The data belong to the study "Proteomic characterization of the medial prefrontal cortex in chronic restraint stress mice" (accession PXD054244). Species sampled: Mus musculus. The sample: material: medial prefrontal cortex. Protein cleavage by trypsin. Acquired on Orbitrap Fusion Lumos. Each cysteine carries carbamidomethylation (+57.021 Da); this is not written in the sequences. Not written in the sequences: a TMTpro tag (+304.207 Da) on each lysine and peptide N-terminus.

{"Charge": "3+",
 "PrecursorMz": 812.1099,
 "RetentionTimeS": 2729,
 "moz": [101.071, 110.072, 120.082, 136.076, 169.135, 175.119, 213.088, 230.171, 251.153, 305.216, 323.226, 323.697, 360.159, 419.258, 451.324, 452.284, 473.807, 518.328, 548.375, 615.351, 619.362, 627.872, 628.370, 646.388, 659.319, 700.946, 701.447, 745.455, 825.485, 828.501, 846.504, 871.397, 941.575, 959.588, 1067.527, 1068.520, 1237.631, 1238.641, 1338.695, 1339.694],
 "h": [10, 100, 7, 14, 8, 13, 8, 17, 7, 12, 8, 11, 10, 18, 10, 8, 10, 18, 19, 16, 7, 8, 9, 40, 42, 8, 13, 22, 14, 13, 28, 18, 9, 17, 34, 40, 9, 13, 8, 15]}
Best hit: NVQVTLHTGLPVPDFYSSR [confident]
Molecular formula: C104[13C]7H173N27[15N]2O32
Explained intensity: 68%
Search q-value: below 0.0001
Organism: Mus musculus
Marked peaks: 101.071 Imm-Q | 110.072 Imm-H | 120.082 Imm-F | 136.076 Imm-Y | 175.119 y1 | 213.088 int. PD | 251.153 int. LH | 305.216 whole tag | 360.159 int. PDF | 419.258 b1 | 518.328 b2 | 628.370 b3-H2O | 646.388 b3 | 659.319 y5 | 745.455 b4 | 828.501 b5-H2O | 846.504 b5 | 871.397 y7 | 941.575 b6-H2O | 959.588 b6 | 1067.527 y9 | 1237.631 y11 | 1238.641 y11 M+1